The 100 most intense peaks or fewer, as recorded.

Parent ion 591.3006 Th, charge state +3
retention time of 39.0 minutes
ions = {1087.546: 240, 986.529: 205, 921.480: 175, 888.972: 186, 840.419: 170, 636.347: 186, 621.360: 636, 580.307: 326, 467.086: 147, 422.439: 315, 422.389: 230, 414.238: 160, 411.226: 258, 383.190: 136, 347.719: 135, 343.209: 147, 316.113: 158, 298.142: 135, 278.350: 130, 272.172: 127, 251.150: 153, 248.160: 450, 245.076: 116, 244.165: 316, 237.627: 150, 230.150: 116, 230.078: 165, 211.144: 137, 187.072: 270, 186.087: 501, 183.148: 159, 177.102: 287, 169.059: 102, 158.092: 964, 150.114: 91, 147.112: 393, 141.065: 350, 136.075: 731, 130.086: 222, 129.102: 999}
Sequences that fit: {"NAADEIATHEVPLYTK": 0.90}
Molecular formula: C78H122N20O27
Error: +0.6 ppm
Matched intensity: 61%
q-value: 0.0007
Assigned peaks:
129.102  y1-H2O
130.086  y1-NH3
136.075  imm(Y)
147.112  y1
158.092  a2
169.059  b2-NH3
183.148  internal PL-CO
186.087  b2
187.072  internal AD
211.144  internal PL
230.150  y2-H2O
245.076  internal DE
248.160  y2
316.113  internal ADE
411.226  y3
621.360  y5
636.347  y11(2+)
986.529  y8

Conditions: Organism of origin: Diaphorina citri. Peptides were produced with trypsin as the protease. MS/MS acquired on Q Exactive.